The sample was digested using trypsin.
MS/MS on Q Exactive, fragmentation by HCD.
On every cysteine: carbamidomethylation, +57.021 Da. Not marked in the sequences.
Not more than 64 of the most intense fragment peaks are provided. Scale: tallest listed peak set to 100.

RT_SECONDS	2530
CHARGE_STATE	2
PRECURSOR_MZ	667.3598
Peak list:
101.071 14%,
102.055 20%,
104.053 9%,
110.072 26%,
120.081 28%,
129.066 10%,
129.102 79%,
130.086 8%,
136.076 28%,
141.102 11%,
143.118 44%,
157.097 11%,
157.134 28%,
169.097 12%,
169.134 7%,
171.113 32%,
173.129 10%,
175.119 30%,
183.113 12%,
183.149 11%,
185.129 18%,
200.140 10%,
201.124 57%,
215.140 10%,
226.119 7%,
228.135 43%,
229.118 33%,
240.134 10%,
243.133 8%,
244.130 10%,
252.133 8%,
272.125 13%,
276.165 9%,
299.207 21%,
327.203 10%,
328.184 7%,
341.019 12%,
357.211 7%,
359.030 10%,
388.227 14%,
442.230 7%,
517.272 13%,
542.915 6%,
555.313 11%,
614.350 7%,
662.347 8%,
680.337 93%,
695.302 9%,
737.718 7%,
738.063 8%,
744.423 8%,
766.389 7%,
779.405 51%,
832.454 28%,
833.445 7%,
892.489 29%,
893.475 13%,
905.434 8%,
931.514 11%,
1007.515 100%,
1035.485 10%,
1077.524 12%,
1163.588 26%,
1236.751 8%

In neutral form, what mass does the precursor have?
1332.705 Da, which is the difference m/z − 1.00728 multiplied by 2.

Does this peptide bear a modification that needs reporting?
No reportable modification.

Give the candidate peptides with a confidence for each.
GLGVDLVYEVNR
Probability correct: 99%

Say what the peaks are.
175.119 = y1; 388.227 = y3; 517.272 = y4; 680.337 = y5; 779.405 = y6; 892.489 = y7; 1007.515 = y8; 171.113 = b2; 228.135 = b3; 327.203 = b4; 442.230 = b5; 555.313 = b6; 143.118 = a2; 200.140 = a3; 299.207 = a4; 129.102 = int GV-CO; 157.097 = int GV; 201.124 = int DL-CO; 229.118 = int DL; 272.125 = int GVD; 102.055 = imm. E; 136.076 = imm. Y

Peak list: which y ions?
y1, y3, y4, y5, y6, y7 and y8.

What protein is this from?
Thymidylate kinase (tmk, B0MFL0, Anaerostipes caccae), residues 114 to 125.

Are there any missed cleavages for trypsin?
Zero missed sites.